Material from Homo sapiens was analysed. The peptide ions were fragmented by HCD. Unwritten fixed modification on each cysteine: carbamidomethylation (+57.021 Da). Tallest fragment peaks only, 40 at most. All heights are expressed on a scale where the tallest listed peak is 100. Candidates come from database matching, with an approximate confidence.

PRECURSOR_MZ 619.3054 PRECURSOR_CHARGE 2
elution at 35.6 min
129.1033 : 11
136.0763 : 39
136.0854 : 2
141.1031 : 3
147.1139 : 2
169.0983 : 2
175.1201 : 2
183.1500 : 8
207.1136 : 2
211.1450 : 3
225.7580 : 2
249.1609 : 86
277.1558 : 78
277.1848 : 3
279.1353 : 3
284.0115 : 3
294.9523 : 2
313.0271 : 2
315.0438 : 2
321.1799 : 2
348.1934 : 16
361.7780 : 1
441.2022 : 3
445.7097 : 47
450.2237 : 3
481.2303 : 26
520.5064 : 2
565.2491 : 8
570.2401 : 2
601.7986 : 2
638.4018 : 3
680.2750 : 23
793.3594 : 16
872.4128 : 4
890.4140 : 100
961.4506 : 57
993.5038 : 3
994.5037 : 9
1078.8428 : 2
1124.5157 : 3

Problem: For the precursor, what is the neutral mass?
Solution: 1236.596 Da = 2 × (m/z − 1.00728).

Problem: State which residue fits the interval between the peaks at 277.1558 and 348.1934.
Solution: The separation is 71.0376, consistent with alanine (A) at residue mass 71.0371.

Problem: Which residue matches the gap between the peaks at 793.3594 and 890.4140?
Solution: Measured gap 97.0546 versus residue mass 97.0528: a match to proline (P).

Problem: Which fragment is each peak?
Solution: y1-H2O = 129.10, immonium Y = 136.08, int. AP-CO = 141.10, y1 = 147.11, int. AP = 169.10, int. PI-CO = 183.15, int. PI = 211.15, a2 = 249.16, b2 = 277.16, y3 = 321.18, b3 = 348.19, int. PIDD = 441.20, y8(2+) = 445.71, y4 = 450.22, y9(2+) = 481.23, y5 = 565.25, int. PIDDE = 570.24, y6 = 680.28, y7 = 793.36, y8-H2O = 872.41, y8 = 890.41, y9 = 961.45, y10 = 1124.52

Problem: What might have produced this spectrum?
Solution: LYAPIDDESSK
Probability: 0.99
Alternatives: none in contention